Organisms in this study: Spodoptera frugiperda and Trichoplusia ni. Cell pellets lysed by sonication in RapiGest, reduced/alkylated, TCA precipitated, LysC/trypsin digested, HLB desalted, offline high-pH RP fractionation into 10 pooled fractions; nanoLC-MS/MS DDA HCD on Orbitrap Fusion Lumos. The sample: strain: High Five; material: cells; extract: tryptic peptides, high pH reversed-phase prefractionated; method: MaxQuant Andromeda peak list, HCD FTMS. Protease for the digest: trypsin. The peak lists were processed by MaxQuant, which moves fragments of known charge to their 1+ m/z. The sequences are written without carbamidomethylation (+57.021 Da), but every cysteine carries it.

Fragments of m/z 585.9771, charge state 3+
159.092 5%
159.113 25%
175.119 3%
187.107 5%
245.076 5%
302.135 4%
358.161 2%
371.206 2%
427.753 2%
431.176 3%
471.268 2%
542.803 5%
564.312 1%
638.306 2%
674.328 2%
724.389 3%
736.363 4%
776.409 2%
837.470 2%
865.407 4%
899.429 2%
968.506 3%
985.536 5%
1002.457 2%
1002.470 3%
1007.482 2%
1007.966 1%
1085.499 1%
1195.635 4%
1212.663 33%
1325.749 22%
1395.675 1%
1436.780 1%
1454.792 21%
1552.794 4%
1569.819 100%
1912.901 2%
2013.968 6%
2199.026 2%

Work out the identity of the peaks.
175.119,y1 +R
471.268,y4 +PAQ
371.206,y7²⁺ +GGR
427.753,y8²⁺ +L
985.536,y9 +M
542.803,y10²⁺ +V
1212.663,y11 +Q
1325.749,y12 +I
1454.792,y13 +E
1569.819,y14 +D
187.107,b2 +SV
302.135,b3 +D
431.176,b4 +E
724.389,y7-NH3
837.470,y8-NH3
968.506,y9-NH3
1195.635,y11-NH3
1436.780,y13-H2O
1552.794,y14-NH3
776.409,y14-H2O²⁺
159.113,a2
245.076,internal-DE
358.161,internal-DEI

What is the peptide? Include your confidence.
SVDEIQVMLGGRPAQR
Reliability: 99%

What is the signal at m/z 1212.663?
m/z 1212.663 is identified as y11, representing the last 11 residues (QVMLGGRPAQR), charge 1+.

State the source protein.
Facilitated trehalose transporter Tret1-2 homolog isoform X1 (LOC113497880, A0A7E5VZC9, Trichoplusia ni), residues 514 to 529.

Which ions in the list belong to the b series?
b2, b3 and b4.